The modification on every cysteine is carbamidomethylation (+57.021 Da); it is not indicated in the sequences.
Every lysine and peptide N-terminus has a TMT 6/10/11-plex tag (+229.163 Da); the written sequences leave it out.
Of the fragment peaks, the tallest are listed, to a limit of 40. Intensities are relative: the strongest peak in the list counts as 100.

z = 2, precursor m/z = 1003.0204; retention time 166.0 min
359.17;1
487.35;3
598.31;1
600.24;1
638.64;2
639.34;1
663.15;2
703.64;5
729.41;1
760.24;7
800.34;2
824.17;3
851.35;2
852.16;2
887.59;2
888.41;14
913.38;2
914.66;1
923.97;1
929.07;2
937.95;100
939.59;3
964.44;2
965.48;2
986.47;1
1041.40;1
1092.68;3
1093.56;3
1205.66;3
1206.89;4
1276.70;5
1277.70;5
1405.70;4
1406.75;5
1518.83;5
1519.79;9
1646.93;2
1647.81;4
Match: ACSDGMLQLAEIQQVL
Confidence: 90%
Elemental formula: C82[13C]4H146N21[15N]O28S2; Precursor mass error: +2.0 ppm; Intensity explained: 14%; Bond coverage: 7 of 15; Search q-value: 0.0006; Measured neutral mass: 2004.026 Da; Specificity: one end was not made by the enzyme; Order taken from the database: A1-L7, Q14-L16
Explained peaks: 487.35 y4, 729.41 y6, 964.44 b7, 1092.68 b8, 1093.56 b8 iso1, 1205.66 b9, 1276.70 b10, 1405.70 b11, 1518.83 b12, 1646.93 b13

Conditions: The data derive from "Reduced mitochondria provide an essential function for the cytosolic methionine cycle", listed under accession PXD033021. The biological source of the sample is Paratrimastix pyriformis. Proteins were cut into peptides with trypsin. The instrument was Orbitrap Fusion, and the fragmentation method was CID. Fragment m/z values are accurate only to about 0.5.